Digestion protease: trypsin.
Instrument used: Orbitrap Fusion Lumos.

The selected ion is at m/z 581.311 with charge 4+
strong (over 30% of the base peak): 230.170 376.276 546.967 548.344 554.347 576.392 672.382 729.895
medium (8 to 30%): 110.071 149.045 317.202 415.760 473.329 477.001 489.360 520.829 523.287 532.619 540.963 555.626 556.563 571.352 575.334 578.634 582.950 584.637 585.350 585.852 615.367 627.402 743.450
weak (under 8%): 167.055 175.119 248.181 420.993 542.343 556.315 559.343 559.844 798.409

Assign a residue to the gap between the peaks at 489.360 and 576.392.
The gap comes to 87.032. The residue that fits is serine (S), residue mass 87.032.

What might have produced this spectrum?
1. (+229.16)-NEK(+229.16)PLTSDDHC(+47.98)SLK(+229.16): good, 85%

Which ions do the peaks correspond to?
y1 (376.276), y2 (489.360), y3 (576.392), b3++ (415.760), b5++ (520.829), b6++ (571.352), b8++ (672.382), b9++ (729.895), b10+++ (532.619), b11+++ (582.950), immonium H (110.071), cleaved tag (230.170)

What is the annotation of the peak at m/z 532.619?
m/z 532.619 is due to b10+++, that is, the first 10 residues (NEKPLTSDDH), charge 3+.

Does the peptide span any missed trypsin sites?
No.

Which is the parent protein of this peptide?
Myomesin-1 (Myom1, Q62234), residues 1591 to 1604.